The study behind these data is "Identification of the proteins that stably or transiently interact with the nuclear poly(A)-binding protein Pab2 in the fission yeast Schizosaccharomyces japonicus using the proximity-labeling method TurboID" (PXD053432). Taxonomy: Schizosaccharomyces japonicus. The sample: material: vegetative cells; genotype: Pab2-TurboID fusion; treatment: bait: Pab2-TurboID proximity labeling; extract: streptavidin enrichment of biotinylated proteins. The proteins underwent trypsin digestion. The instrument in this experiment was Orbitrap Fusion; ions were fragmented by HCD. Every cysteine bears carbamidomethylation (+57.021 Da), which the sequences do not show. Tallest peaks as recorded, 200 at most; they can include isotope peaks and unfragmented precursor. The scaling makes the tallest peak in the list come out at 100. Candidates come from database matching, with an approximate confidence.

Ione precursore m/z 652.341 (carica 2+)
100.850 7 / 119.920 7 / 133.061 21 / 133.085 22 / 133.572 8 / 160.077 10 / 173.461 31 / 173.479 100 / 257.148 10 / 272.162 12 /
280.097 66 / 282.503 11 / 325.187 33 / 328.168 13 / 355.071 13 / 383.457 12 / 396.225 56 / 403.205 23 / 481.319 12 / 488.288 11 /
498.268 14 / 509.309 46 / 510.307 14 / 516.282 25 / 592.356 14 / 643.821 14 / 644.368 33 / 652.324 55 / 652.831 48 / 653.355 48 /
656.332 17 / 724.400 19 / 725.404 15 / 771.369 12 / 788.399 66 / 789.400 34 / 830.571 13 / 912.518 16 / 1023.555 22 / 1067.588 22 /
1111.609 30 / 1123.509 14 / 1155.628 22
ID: MTLGLPVQAIM[+15.9949]N
Reliability: good, 85%
Modified residues: oxidation on M11
Chemical formula: C56H98N14O17S2
Matched intensity: 46%
Cleavages seen: 4 of 11
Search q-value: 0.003
Source protein: 60S ribosomal protein L23 (rpl23a, B6JXG0)
Taxon: Schizosaccharomyces japonicus
Measured neutral mass: 1302.667 Da
Peptide ends: one end was not made by the enzyme
Annotation:
| m/z | ion |
|---|---|
| 133.061 | y1 |
| 272.162 | int TLG |
| 280.097 | y2 |
| 325.187 | int PVQ |
| 328.168 | b3-H2O |
| 396.225 | int PVQA |
| 403.205 | b4 |
| 488.288 | a5 |
| 498.268 | b5-H2O |
| 509.309 | int PVQAI |
| 516.282 | b5 |
| 643.821 | p-NH3^2 |
| 724.400 | y7-CH4SO |
| 725.404 | y7-CH4SO M+1 |
| 771.369 | y7-NH3 |
| 788.399 | y7 |
| 789.400 | y7 M+1 |
| 1155.628 | y11-NH3 |